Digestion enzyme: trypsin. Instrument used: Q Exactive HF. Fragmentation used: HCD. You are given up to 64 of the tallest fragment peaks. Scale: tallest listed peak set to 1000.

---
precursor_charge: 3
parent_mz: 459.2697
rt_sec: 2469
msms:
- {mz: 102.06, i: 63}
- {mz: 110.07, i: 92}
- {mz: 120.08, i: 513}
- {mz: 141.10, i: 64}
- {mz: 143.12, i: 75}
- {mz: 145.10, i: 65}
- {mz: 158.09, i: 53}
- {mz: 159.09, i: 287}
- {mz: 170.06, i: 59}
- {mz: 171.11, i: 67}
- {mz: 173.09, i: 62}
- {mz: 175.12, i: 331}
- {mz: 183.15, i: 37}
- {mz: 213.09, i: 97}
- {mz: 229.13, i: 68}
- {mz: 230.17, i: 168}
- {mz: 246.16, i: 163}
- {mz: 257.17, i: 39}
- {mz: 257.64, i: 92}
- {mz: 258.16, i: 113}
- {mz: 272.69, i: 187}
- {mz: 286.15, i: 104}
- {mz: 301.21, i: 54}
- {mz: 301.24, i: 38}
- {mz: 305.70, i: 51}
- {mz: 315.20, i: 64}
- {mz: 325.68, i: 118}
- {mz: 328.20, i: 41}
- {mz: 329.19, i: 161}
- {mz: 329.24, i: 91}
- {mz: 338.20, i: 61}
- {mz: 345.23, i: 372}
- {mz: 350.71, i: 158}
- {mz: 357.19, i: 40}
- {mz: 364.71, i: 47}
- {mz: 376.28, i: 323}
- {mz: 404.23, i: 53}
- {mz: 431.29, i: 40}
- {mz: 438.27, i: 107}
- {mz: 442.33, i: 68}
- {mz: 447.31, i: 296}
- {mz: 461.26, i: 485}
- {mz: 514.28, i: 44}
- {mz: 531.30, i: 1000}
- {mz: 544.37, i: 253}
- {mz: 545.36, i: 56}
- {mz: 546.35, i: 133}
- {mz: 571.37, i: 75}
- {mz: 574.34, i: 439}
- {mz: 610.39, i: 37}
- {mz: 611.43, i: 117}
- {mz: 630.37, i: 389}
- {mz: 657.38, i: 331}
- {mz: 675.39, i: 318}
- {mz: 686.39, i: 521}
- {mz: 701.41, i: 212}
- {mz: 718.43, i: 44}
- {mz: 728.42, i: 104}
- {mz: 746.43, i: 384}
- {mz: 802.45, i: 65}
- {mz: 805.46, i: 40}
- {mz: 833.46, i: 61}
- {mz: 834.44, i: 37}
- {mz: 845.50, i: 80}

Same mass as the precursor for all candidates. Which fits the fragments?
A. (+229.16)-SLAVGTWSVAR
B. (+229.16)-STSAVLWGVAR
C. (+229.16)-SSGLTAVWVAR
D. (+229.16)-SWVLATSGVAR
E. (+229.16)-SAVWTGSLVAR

Answer: C

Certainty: 99%
What each peak is: 175.12 is y1, 246.16 is y2, 345.23 is y3, 531.30 is y4, 630.37 is y5, 701.41 is y6, 404.23 is b2, 461.26 is b3, 574.34 is b4, 675.39 is b5, 746.43 is b6, 845.50 is b7, 158.09 is y1-NH3, 229.13 is y2-NH3, 328.20 is y3-NH3, 514.28 is y4-NH3, 257.64 is y4-NH3²⁺, 657.38 is b5-H2O, 728.42 is b6-H2O, 546.35 is a4, 718.43 is a6, 143.12 is GL-CO internal, 145.10 is TA-CO internal, 171.11 is GL internal, 173.09 is TA internal, 286.15 is VW internal, 357.19 is AVW internal, 159.09 is immonium W, 230.17 is whole tag
Likely interfering peptide: (+229.16)-VIEDFPAK(+229.16), 3+, precursor 459.61. Ions: 376.28 is y1, 447.31 is y2, 544.37 is y3, 571.37 is b3, 686.39 is b4, 833.46 is b5